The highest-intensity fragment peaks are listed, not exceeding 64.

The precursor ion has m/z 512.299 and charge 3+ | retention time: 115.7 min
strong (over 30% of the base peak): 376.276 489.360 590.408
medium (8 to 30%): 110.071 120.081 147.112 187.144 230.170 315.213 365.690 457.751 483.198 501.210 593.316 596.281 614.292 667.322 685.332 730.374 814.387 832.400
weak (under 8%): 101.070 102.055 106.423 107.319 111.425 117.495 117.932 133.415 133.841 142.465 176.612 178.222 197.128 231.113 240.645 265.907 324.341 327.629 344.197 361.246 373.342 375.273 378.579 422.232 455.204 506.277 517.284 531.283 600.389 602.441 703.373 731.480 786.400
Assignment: EFSHIAFLTIK(tmt) (99%)
Modifications: a TMT 6/10/11-plex tag on K11 | Molecular formula: C71[13C]4H116N15[15N]O18 | Monoisotopic mass: 1533.8758 Da | Explained intensity: 62% | Bonds covered: 7 of 10 | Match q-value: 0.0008 | Protein match: Carboxypeptidase (CTSA, A0ABI8A238) | Taxon: Felis catus
Annotation: y1 (376.276) | y2 (489.360) | y3 (590.408) | b6 (685.332) | b7 (832.400) | cleaved tag (230.170) | imm F (120.081) | b6-18 (667.322) | imm H (110.071) | b4 (501.210) | b7-18 (814.387) | b4-18 (483.198) | b5-18 (596.281) | b5 (614.292) | a1 (102.055)

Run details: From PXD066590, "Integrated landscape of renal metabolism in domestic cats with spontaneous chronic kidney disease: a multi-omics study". Taxon: Felis catus. Sample details: material: kidney medulla. Proteolysis: trypsin. Instrument = Orbitrap Fusion Lumos.